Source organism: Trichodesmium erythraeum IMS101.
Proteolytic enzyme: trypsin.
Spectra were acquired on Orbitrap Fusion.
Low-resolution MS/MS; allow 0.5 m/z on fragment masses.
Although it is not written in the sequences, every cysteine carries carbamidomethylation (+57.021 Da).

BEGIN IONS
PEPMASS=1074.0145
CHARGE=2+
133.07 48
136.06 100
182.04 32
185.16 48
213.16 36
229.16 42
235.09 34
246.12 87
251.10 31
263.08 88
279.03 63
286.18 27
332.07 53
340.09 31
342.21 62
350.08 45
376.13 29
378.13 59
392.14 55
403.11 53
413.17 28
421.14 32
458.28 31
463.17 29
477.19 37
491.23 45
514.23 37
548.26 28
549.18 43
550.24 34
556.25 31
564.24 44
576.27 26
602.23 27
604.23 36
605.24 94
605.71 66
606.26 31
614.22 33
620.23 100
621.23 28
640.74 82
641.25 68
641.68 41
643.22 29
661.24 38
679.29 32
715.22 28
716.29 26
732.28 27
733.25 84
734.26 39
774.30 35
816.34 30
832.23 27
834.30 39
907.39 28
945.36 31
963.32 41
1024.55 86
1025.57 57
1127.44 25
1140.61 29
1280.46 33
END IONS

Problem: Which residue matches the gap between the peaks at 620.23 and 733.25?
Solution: Subtraction gives 113.02, which matches the residue mass of leucine or isoleucine (L/I) (113.08).

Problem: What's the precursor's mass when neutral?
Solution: 2146.014 Da, from (m/z − 1.00728) × 2.

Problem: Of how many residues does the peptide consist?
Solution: The peptide is 19 residues long.

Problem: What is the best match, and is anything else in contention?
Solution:
1. DM[Oxidation]SAQALTEYTALLDYVIN [0.99]

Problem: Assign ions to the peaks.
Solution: 133.07 is y1+; 136.06 is immonium Y; 235.09 is a2+; 246.12 is y2+; 263.08 is b2+; 332.07 is b3-H2O+; 350.08 is b3+; 403.11 is b4-H2O+; 421.14 is b4+; 549.18 is b5+; 602.23 is b6-H2O+; 620.23 is b6+; 621.23 is b6+ iso1; 715.22 is b7-H2O+; 733.25 is b7+; 734.26 is b7+ iso1; 816.34 is b8-H2O+; 834.30 is b8+; 945.36 is b9-H2O+; 963.32 is b9+

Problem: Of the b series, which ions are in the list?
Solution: b2, b3, b4, b5, b6, b7, b8 and b9.

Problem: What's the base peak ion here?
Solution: m/z 620.23 is due to b6+, that is, the first 6 residues (DMSAQA), charge 1+.

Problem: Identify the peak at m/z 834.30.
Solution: The peak at m/z 834.30 is b8+: the first 8 residues (DMSAQALT), charge 1+.

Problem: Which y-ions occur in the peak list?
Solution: y1 and y2.